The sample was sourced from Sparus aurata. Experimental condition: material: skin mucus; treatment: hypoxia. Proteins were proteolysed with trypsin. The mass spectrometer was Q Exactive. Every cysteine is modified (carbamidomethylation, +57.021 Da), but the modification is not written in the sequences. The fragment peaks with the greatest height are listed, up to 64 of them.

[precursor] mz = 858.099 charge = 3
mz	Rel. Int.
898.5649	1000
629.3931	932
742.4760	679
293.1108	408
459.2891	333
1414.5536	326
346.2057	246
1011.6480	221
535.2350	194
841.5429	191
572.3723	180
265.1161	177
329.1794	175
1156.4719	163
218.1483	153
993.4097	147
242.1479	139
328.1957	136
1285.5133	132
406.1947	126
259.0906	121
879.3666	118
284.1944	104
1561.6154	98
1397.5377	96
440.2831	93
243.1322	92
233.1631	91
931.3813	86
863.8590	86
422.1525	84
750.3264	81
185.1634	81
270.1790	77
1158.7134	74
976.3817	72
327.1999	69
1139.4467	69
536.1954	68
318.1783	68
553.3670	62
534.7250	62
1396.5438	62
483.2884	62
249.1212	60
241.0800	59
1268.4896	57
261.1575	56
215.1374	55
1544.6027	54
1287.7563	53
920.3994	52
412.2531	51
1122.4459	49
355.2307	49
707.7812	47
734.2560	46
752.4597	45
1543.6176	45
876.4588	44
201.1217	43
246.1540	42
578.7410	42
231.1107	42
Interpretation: YELESQENYEEFLGVIGLLQAK (high, 99%)
Mods: none
Molecular formula: C117H178N26O39
Calculated mass: 2571.2744 Da
Backbone bonds with an ion: 18 of 21
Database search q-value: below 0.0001
Source protein: Fatty acid binding protein 6 (FABP6, A0A671UIH7)
Location: 7-28
Taxon: Sparus aurata
Order taken from the database: Y1-E2, S5-Q6, A21-K22
Ion assignments: y2-NH3+ 201.1217 | int. EL-CO 215.1374 | y2+ 218.1483 | int. FL-CO 233.1631 | int. EE-H2O 241.0800 | int. LQ 242.1479 | int. EL 243.1322 | int. EE 259.0906 | int. FL 261.1575 | a2+ 265.1161 | int. LGV 270.1790 | int. IGL 284.1944 | b2+ 293.1108 | int. FLG 318.1783 | int. GVIG 327.1999 | y3-H2O+ 328.1957 | y3-NH3+ 329.1794 | y3+ 346.2057 | int. LLQ 355.2307 | b3+ 406.1947 | int. GLLQ 412.2531 | int. YEE 422.1525 | y4+ 459.2891 | b4+ 535.2350 | int. ENYE 536.1954 | y5+ 572.3723 | y6+ 629.3931 | y7+ 742.4760 | b6+ 750.3264 | y8+ 841.5429 | b7+ 879.3666 | y9+ 898.5649 | b8-NH3+ 976.3817 | b8+ 993.4097 | y10+ 1011.6480 | b9-NH3+ 1139.4467 | b9+ 1156.4719 | y11+ 1158.7134 | b10-NH3+ 1268.4896 | b10+ 1285.5133 | y12+ 1287.7563 | b11-H2O+ 1396.5438 | b11-NH3+ 1397.5377 | b11+ 1414.5536 | b12-H2O+ 1543.6176 | b12-NH3+ 1544.6027 | b12+ 1561.6154